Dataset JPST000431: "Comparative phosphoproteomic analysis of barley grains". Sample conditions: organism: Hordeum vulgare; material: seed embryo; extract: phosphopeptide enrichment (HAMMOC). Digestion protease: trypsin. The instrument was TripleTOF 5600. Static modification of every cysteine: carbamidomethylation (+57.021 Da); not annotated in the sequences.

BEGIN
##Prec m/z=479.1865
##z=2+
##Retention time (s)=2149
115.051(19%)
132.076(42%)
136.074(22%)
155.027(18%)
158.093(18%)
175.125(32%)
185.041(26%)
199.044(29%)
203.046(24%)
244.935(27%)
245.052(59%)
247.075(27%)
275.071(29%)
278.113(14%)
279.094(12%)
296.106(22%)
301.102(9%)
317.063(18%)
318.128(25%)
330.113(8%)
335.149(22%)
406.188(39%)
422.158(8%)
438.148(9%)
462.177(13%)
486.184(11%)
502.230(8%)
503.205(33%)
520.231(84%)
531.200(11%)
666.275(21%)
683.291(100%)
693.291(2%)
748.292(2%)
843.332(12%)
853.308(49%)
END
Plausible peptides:
1. NCYNACR: very strong
Modifications: only the fixed ones
Molecular formula: C36H56N14O13S2
Precursor mass error: -0.9 ppm
Annotation:
- 335.149: y2
- 406.188: y3
- 520.231: y4
- 683.291: y5
- 843.332: y6
- 422.158: y6^2+
- 438.148: b3
- 158.093: y1-17
- 318.128: y2-17
- 503.205: y4-17
- 666.275: y5-17
- 278.113: int. YN
- 136.074: Y immonium